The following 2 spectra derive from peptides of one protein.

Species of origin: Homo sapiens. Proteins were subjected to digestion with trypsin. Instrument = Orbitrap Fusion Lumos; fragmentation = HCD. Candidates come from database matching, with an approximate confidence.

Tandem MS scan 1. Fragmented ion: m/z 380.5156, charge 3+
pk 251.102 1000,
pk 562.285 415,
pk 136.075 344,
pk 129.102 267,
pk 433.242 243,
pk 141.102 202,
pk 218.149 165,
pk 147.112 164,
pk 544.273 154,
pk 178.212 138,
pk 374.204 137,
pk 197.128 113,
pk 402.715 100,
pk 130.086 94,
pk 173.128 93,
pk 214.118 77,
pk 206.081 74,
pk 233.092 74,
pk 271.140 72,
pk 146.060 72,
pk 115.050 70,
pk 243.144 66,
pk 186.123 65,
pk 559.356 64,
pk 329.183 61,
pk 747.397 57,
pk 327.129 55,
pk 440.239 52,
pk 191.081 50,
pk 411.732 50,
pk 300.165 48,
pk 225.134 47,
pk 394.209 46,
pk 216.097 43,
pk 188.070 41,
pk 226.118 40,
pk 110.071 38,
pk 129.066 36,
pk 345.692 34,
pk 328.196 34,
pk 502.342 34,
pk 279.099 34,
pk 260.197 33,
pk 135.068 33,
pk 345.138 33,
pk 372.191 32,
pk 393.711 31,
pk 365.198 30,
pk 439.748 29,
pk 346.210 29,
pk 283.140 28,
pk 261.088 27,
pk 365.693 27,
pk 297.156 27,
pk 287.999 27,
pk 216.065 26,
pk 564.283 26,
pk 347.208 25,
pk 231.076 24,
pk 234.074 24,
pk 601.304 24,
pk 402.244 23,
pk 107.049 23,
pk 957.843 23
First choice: DYGK[GG]ESQAK - 99%
Peak labels: {"y1-H2O": 129.102, "y1-NH3": 130.086, "imm(Y)": 136.075, "y1": 147.112, "internal SQ": 216.097, "y2": 218.149, "a2": 251.102, "b2-H2O": 261.088, "b2": 279.099, "internal GK[GG]": 300.165, "y3-H2O": 328.196, "y3-NH3": 329.183, "y3": 346.210, "internal K[GG]E": 372.191, "y6-H2O^2+": 393.711, "y6^2+": 402.715, "y4": 433.242, "y5-H2O": 544.273, "y5": 562.285}

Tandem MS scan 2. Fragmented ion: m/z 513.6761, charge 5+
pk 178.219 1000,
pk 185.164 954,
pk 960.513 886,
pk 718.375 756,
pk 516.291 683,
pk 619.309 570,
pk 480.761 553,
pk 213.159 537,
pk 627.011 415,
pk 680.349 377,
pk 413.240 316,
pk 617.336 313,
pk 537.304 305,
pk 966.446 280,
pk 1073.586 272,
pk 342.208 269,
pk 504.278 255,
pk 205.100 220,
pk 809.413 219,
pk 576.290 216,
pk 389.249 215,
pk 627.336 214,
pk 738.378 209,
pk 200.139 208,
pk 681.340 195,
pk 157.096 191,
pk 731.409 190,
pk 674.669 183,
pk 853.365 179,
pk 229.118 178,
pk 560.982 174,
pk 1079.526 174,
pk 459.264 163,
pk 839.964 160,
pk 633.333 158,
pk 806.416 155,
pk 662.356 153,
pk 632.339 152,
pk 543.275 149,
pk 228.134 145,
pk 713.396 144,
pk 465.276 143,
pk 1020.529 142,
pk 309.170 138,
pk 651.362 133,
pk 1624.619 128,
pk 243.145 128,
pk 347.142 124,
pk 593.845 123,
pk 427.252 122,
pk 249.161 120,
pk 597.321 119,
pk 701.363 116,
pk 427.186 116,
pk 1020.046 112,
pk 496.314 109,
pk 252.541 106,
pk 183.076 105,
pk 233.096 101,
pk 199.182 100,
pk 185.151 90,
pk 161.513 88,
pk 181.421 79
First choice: LVEALC[Carbamidomethyl]AEHQINLIK[GG]VDDNKK - 99%
Peak labels: {"a2": 185.164, "internal IN-CO": 200.139, "b2": 213.159, "internal IN": 228.134, "internal VE": 229.118, "internal NK": 243.145, "b3": 342.208, "y3": 389.249, "b4": 413.240, "y7^2+": 480.761, "y4": 504.278, "y8^2+": 537.304, "b10^2+": 576.290, "y9^2+": 593.845, "y5": 619.309, "y15^3+": 627.011, "y16^3+": 680.349, "b12-NH3^2+": 681.340, "y6": 718.375, "y13^2+": 839.964, "y7": 960.513, "y8": 1073.586}

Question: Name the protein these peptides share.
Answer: Small ribosomal subunit protein eS12 (RPS12, P25398).

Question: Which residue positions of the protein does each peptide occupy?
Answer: LVEALCAEHQINLIKVDDNKK (64-84), DYGKESQAK (113-121).

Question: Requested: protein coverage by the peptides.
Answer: That is 30 of 132 residues, so 23%.